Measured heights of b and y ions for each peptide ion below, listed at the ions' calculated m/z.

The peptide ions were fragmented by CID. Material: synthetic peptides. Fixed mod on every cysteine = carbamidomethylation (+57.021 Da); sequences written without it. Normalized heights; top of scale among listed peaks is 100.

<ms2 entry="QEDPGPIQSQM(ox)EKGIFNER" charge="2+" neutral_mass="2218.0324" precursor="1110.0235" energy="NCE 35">
<mzs>373.135 418.204 470.188 527.210 565.273 624.262 634.309 678.357 735.378 737.346 742.838 846.922 863.473 865.405 875.433 923.959 952.437 958.446 981.473 992.516 1045.994 1080.496 1139.551 1227.531 1267.610 1354.642 1356.574 1482.701 1484.669 1595.785 1654.774 1692.837 1749.859 1801.843 1846.912 1915.885</mzs>
<intensities>1 1 1 1 1 1 1 1 3 1 1 1 2 1 1 100 1 1 3 1 2 1 1 1 1 1 1 1 1 1 1 1 1 1 1 1</intensities>
<label>"b3" "y3" "b4" "b5" "y4" "b6" "y10^2+" "y5" "y6" "b7" "b13^2+" "y14^2+" "y7" "b8" "y15^2+" "y16^2+" "b9" "b17^2+" "y17^2+" "y8" "y18^2+" "b10" "y9" "b11" "y10" "y11" "b12" "y12" "b13" "y13" "b15" "y14" "y15" "b16" "y16" "b17"</label>
</ms2>

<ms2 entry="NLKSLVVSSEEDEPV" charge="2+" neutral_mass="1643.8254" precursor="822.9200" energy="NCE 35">
<mzs>344.182 356.229 421.261 443.261 459.209 529.298 556.345 588.251 651.333 655.414 709.357 715.854 717.294 754.482 764.380 765.898 804.326 841.514 891.358 928.546 990.426 1057.589 1089.495 1186.631 1202.579 1289.611 1301.658 1417.706 1430.701</mzs>
<intensities>2 3 1 2 2 1 10 3 4 44 5 12 7 80 26 8 27 14 45 6 41 10 9 8 1 2 13 2 100</intensities>
<label>"y3" "b3" "b8^2+" "b4" "y4" "b10^2+" "b5" "y5" "b12^2+" "b6" "y13^2+" "b13^2+" "y6" "b7" "b14^2+" "y14^2+" "y7" "b8" "y8" "b9" "y9" "b10" "y10" "b11" "y11" "y12" "b12" "y13" "b13"</label>
</ms2>

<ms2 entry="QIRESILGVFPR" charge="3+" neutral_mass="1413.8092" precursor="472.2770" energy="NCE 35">
<mzs>175.119 199.629 210.124 242.150 259.658 264.150 272.172 288.169 307.666 344.711 364.208 398.251 401.253 419.240 420.751 444.769 449.261 498.795 509.290 518.309 527.294 572.330 575.330 587.341 614.326 643.883 688.414 727.410 801.498 840.494 888.530 897.515 996.584 1017.573 1143.652</mzs>
<intensities>1 1 1 1 4 1 10 6 1 41 14 3 1 52 55 1 17 22 1 19 1 4 100 3 3 1 16 38 1 6 1 4 1 1 1</intensities>
<label>"y1" "b3^2+" "y3^2+" "b2" "y4^2+" "b4^2+" "y2" "y5^2+" "b5^2+" "y6^2+" "b6^2+" "b3" "y7^2+" "y3" "b7^2+" "y8^2+" "b8^2+" "b9^2+" "y9^2+" "y4" "b4" "b10^2+" "y5" "y10^2+" "b5" "y11^2+" "y6" "b6" "y7" "b7" "y8" "b8" "b9" "y9" "b10"</label>
</ms2>